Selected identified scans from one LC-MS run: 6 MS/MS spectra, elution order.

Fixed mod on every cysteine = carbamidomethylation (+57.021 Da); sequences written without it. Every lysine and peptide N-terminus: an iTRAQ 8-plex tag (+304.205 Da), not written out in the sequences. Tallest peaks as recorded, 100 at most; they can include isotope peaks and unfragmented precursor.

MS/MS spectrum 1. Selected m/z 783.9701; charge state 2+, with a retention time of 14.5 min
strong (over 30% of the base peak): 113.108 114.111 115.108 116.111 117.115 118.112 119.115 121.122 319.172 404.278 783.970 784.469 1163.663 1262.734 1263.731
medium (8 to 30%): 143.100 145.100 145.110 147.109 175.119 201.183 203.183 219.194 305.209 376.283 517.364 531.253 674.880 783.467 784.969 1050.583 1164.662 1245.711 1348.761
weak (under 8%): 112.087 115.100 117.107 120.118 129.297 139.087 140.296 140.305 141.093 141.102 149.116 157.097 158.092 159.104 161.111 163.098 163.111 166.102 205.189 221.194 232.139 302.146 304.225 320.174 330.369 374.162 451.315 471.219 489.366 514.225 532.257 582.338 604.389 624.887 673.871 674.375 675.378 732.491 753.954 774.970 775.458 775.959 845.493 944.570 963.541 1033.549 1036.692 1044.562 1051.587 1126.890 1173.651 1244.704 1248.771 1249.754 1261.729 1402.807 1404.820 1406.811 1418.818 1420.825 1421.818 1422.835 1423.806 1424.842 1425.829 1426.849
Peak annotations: 175.119: y1 +R, 232.139: y2 +G, 319.172: y3 +S, 531.253: y5 +PD, 963.541: y6 +K, 1050.583: y7 +S, 1163.663: y8 +L, 582.338: y8^2+, 404.278: b1 +V, 517.364: b2 +L, 604.389: b3 +S, 1036.692: b4 +K, 1248.771: b6 +PD, 624.887: b6^2+, 158.092: y1-17, 302.146: y3-17, 514.225: y5-17, 1033.549: y7-17, 376.283: a1, 489.366: a2, 774.970: precursor-18^2+, 775.458: precursor-17^2+, 783.970: precursor^2+, 112.087: imm(R-17), 305.209: tag ion, 113.108: reporter ion, 114.111: reporter ion, 115.108: reporter ion, 116.111: reporter ion, 117.107: reporter ion, 117.115: reporter ion, 118.112: reporter ion, 119.115: reporter ion, 120.118: reporter ion, 121.122: reporter ion, 320.174: y3 M+1, 532.257: y5 M+1, 775.959: precursor-17^2+ M+1, 784.469: precursor^2+ M+1, 784.969: precursor^2+ M+2, 1051.587: y7 M+1, 1164.662: y8 M+1
Best candidate: VLSKPDSGR
Est. probability: 0.99
Runners-up: none in contention
Modified residues: only the fixed ones
Molecular formula: C54[13C]14H119N19[15N]2O20
Calculated monoisotopic mass: 1565.9351 Da
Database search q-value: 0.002

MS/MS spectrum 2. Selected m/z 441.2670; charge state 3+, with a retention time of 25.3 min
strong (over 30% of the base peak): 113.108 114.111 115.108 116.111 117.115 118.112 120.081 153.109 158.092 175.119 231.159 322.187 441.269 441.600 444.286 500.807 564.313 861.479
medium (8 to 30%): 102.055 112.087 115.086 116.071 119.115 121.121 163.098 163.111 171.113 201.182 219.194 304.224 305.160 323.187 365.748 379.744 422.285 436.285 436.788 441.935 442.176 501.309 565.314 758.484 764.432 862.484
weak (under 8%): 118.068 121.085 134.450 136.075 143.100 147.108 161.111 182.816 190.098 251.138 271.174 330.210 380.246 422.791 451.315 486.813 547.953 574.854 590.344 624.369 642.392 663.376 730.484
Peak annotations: 175.119: y1 +R, 322.187: y2 +F, 564.313: y4 +LE, 663.376: y5 +V, 764.432: y6 +T, 861.479: y7 +P, 231.159: b1^2+ +R, 330.210: b3^2+ +PT, 758.484: b4 +V, 379.744: b4^2+, 436.285: b5^2+ +L, 500.807: b6^2+ +E, 158.092: y1-17, 305.160: y2-17, 271.174: b2-17^2+, 642.392: b3-17, 730.484: a4, 441.269: precursor^3+, 102.055: imm(E), 112.087: imm(R-17), 113.108: reporter ion, 114.111: reporter ion, 115.108: reporter ion, 116.111: reporter ion, 117.115: reporter ion, 118.112: reporter ion, 119.115: reporter ion, 121.121: reporter ion, 323.187: y2 M+1, 380.246: b4^2+ M+1, 441.600: precursor^3+ M+1, 441.935: precursor^3+ M+2, 501.309: b6^2+ M+1, 565.314: y4 M+1, 862.484: y7 M+1
Best candidate: RPTVLEFR
Est. probability: 0.99
Runners-up: none in contention
Modified residues: only the fixed ones
Molecular formula: C53[13C]7H100N17[15N]O15
Calculated monoisotopic mass: 1320.7821 Da
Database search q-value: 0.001

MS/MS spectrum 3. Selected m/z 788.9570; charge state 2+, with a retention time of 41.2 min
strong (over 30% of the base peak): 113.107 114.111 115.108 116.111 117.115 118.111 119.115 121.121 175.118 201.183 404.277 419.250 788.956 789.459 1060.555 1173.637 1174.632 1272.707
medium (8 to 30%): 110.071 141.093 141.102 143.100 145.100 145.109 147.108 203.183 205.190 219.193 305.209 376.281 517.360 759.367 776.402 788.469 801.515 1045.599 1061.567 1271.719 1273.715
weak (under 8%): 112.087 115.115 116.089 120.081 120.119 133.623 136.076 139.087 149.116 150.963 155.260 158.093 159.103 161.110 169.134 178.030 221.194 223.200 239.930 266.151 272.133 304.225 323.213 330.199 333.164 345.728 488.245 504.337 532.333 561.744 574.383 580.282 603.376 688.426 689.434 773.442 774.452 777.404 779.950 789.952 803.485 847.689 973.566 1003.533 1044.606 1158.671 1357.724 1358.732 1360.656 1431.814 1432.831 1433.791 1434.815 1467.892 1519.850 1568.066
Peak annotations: 175.118: y1 +R, 580.282: y6, 776.402: y8 +PV, 1003.533: y11 +GGL, 1060.555: y12 +G, 1173.637: y13 +I, 404.277: b1 +V, 517.360: b2 +I, 574.383: b3 +G, 688.426: b5 +GG, 801.515: b6 +L, 158.093: y1-17, 272.133: y3-17, 759.367: y8-17, 376.281: a1, 779.950: precursor-18^2+, 788.956: precursor^2+, 488.245: int. PVGAY, 112.087: imm(R-17), 136.076: imm(Y), 113.107: reporter ion, 114.111: reporter ion, 115.108: reporter ion, 115.115: reporter ion, 116.111: reporter ion, 117.115: reporter ion, 118.111: reporter ion, 119.115: reporter ion, 120.119: reporter ion, 121.121: reporter ion, 689.434: b5 M+1, 777.404: y8 M+1, 789.459: precursor^2+ M+1, 1061.567: y12 M+1, 1174.632: y13 M+1
Best candidate: VIGGGLPVGAYGGR
Est. probability: 0.99
Runners-up: none in contention
Modified residues: only the fixed ones
Molecular formula: C64[13C]7H117N20[15N]O19
Calculated monoisotopic mass: 1575.9040 Da
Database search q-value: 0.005

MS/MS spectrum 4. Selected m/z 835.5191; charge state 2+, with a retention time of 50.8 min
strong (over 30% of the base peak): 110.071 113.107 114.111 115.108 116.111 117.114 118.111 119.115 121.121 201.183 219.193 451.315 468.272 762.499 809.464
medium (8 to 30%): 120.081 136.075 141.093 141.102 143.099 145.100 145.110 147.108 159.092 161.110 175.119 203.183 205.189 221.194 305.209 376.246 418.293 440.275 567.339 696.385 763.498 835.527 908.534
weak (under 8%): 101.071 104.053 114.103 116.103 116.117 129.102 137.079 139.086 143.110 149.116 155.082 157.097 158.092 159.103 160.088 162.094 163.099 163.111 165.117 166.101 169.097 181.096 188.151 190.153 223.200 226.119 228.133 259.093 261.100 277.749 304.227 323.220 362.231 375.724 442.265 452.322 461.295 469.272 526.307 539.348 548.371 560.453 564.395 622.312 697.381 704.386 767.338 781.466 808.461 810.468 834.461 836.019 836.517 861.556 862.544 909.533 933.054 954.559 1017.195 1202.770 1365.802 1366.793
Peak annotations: 451.315: y1 +K, 564.395: y2 +I, 762.499: y4 +PT, 861.556: y5 +V, 1202.770: y8 +VEL, 468.272: b1 +Y, 567.339: b2 +V, 696.385: b3 +E, 809.464: b4 +L, 908.534: b5 +V, 440.275: a1, 539.348: a2, 781.466: a4, 136.075: imm(Y), 305.209: tag ion, 113.107: reporter ion, 114.103: reporter ion, 114.111: reporter ion, 115.108: reporter ion, 116.103: reporter ion, 116.111: reporter ion, 116.117: reporter ion, 117.114: reporter ion, 118.111: reporter ion, 119.115: reporter ion, 121.121: reporter ion, 137.079: imm(Y) M+1, 452.322: y1 M+1, 469.272: b1 M+1, 763.498: y4 M+1, 810.468: b4 M+1, 909.533: b5 M+1
Best candidate: YVELVPTIK
Est. probability: 0.99
Runners-up: none in contention
Modified residues: only the fixed ones
Molecular formula: C65[13C]14H132N16[15N]2O20
Calculated monoisotopic mass: 1669.0276 Da
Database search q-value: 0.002

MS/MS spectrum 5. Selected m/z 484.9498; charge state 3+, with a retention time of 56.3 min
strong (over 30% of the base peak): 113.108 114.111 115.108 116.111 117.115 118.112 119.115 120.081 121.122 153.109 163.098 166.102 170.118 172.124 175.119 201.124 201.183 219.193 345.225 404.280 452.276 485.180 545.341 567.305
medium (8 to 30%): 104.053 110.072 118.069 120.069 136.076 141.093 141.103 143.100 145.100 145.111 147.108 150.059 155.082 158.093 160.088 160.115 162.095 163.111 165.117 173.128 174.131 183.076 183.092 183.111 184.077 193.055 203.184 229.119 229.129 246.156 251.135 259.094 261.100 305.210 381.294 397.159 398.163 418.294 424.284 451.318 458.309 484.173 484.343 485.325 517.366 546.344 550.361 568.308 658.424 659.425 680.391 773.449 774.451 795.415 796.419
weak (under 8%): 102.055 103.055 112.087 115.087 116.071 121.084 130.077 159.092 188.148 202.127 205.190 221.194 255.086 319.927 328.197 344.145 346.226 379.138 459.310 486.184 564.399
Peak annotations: 175.119: y1 +R, 246.156: y2 +A, 345.225: y3 +V, 458.309: y4 +L, 545.341: y5 +S, 658.424: y6 +L, 773.449: y7 +D, 452.276: b1 +F, 567.305: b2 +D, 680.391: b3 +L, 795.415: b4 +D, 158.093: y1-17, 229.129: y2-17, 328.197: y3-17, 424.284: a1, 344.145: int. DLD, 112.087: imm(R-17), 305.210: tag ion, 113.108: reporter ion, 114.111: reporter ion, 115.108: reporter ion, 116.111: reporter ion, 117.115: reporter ion, 118.112: reporter ion, 119.115: reporter ion, 121.122: reporter ion, 346.226: y3 M+1, 459.310: y4 M+1, 546.344: y5 M+1, 568.308: b2 M+1, 659.425: y6 M+1, 774.451: y7 M+1, 796.419: b4 M+1
Best candidate: FDLDLSLVAR
Est. probability: 0.99
Runners-up: none in contention
Modified residues: only the fixed ones
Molecular formula: C59[13C]7H109N16[15N]O19
Calculated monoisotopic mass: 1451.8291 Da
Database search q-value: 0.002

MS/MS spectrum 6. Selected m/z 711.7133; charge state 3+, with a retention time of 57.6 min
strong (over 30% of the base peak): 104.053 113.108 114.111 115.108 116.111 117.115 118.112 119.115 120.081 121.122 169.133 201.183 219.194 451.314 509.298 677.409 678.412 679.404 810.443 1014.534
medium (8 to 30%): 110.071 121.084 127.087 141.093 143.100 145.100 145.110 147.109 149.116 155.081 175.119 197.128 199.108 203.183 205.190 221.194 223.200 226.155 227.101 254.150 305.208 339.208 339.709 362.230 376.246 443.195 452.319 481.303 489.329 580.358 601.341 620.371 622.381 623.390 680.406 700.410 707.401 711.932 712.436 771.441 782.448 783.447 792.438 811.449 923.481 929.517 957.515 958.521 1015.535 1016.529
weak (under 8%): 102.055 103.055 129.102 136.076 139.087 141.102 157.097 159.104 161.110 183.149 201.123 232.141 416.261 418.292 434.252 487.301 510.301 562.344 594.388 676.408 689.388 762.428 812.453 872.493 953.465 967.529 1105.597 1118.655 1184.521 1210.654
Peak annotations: 451.314: y1 +K, 580.358: y2 +E, 677.409: y3 +P, 339.208: y3^2+, 792.438: y4 +D, 923.481: y5 +M, 362.230: b1 +G, 509.298: b2 +F, 622.381: b3 +L, 679.404: b4 +G, 810.443: b5 +M, 957.515: b6 +F, 1014.534: b7 +G, 1210.654: b9 +PV, 562.344: y2-18, 481.303: a2, 594.388: a3, 782.448: a5, 929.517: a6, 127.087: int. GP-28, 155.081: int. GP, 169.133: int. PV-28, 197.128: int. PV, 199.108: int. PE-28, 227.101: int. PE, 254.150: int. GPV, 443.195: int. PVMD, 102.055: imm(E), 104.053: imm(M), 305.208: tag ion, 113.108: reporter ion, 114.111: reporter ion, 115.108: reporter ion, 116.111: reporter ion, 117.115: reporter ion, 118.112: reporter ion, 119.115: reporter ion, 121.122: reporter ion, 339.709: y3^2+ M+1, 452.319: y1 M+1, 510.301: b2 M+1, 623.390: b3 M+1, 678.412: y3 M+1, 680.406: b4 M+1, 783.447: a5 M+1, 811.449: b5 M+1, 812.453: b5 M+2, 958.521: b6 M+1, 1015.535: b7 M+1, 1016.529: b7 M+2
Best candidate: GFLGMFGPVMDPEK
Est. probability: 0.99
Runners-up: none in contention
Modified residues: only the fixed ones
Molecular formula: C84[13C]14H153N21[15N]2O25S2
Calculated monoisotopic mass: 2132.1260 Da
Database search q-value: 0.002

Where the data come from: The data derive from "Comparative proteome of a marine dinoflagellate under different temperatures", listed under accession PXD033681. Source organism: Prorocentrum donghaiense. Trizol protein extraction, reduction/alkylation, trypsin digestion, C18 desalting, iTRAQ 8-plex labelling, high-pH reversed-phase fractionation, nano-LC-MS/MS on a Q Exactive. Conditions of this sample: material: cells; medium: K medium in filtered seawater (30 psu); itraq mix: 19, 22, 25 and 28 °C, two biological replicates each. The enzyme used for digestion was trypsin. Acquisition details: instrument Q Exactive, fragmentation HCD.